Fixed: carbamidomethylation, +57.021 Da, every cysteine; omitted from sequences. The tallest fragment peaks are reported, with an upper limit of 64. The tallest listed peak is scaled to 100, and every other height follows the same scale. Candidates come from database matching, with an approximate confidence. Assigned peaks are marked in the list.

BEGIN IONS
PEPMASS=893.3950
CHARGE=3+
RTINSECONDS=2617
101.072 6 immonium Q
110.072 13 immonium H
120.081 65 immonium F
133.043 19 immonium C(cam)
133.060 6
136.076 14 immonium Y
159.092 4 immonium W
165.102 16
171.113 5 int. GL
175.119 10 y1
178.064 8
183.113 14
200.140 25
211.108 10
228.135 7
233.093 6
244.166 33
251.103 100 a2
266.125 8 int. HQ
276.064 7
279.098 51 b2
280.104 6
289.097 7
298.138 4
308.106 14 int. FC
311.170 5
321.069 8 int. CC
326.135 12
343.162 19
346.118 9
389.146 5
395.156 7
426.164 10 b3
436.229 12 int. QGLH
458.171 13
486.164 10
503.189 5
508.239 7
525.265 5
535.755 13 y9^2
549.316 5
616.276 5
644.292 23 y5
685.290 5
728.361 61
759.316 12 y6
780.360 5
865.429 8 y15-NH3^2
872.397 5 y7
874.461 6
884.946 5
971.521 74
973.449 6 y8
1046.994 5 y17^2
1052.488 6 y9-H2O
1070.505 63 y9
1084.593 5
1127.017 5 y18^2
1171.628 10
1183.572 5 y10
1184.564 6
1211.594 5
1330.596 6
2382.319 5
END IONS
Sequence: DYFCCWQGLHQIPTLDTCAHR (0.99)
Modifications: only the fixed ones; Formula: C116H168N34O34S3; Calculated monoisotopic mass: 2677.1624 Da; Share of listed intensity explained: 52%; Bonds covered: 10 of 20; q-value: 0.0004; From protein: Complement C5 isoform X1 (c5, A0A1S3PRG9); Organism: Salmo salar; Observed mass: 2677.163 Da
Probably mixed in: QVDCLSLPPATFVDPK [z=2] - 228.135 = b2, 244.166 = y2, 343.162 = b3, 503.189 = b4, 616.276 = b5, 874.461 = y8, 971.521 = y9, 1171.628 = y11

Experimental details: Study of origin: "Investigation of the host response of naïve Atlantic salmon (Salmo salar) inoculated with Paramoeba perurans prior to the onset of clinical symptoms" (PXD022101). Sample origin: Salmo salar. Sample details: material: blood serum. Digestion enzyme: trypsin. The spectra come from Q Exactive, and fragmentation was by HCD.